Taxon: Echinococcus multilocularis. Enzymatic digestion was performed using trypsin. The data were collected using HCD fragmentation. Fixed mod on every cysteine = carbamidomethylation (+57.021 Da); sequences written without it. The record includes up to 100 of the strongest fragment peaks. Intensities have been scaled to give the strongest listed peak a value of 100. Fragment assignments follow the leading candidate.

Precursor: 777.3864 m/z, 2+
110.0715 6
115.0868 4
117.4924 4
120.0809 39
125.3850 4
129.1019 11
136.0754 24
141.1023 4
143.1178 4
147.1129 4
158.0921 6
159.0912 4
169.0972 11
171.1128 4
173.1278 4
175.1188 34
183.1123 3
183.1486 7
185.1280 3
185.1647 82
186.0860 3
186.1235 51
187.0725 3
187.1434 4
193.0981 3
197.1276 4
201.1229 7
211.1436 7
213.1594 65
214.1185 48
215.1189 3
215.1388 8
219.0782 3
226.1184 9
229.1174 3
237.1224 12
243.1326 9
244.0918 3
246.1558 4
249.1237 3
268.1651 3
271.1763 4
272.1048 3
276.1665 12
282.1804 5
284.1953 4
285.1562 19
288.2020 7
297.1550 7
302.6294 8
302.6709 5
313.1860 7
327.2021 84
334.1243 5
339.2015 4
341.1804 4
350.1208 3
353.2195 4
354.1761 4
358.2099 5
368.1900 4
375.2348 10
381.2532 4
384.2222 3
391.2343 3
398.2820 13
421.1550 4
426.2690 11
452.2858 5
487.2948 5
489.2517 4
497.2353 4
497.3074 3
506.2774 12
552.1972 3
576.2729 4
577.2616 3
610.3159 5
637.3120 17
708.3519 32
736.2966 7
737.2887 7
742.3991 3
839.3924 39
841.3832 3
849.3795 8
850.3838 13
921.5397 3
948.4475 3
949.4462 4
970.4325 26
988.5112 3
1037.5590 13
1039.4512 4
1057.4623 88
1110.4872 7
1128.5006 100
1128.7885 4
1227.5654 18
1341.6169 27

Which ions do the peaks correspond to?
  143.1178 VA-CO internal
  158.0921 y1-NH3
  171.1128 VA internal
  173.1278 SL-CO internal
  175.1188 y1
  183.1123 SL-H2O internal
  185.1647 a2
  186.1235 VN-CO internal
  201.1229 SL internal
  213.1594 b2
  214.1185 VN internal
  219.0782 SM internal
  271.1763 y2-NH3
  285.1562 NVA internal
  288.2020 y2
  313.1860 VNV internal
  327.2021 b3
  334.1243 MMA internal
  350.1208 SMM internal
  358.2099 y3-NH3
  375.2348 y3
  384.2222 VNVA internal
  421.1550 ASMM internal
  426.2690 b4
  489.2517 y4-NH3
  497.3074 b5
  506.2774 y4
  637.3120 y5
  708.3519 y6
  839.3924 y7
  970.4325 y8
  1039.4512 y9-H2O
  1057.4623 y9
  1110.4872 y10-H2O
  1128.5006 y10
  1227.5654 y11
  1341.6169 y12

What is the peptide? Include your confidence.
  LVNVASMMAMMSLR: 0.99

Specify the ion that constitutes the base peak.
m/z 1128.5006, ion y10, the last 10 residues (ASMMAMMSLR), charge 1+.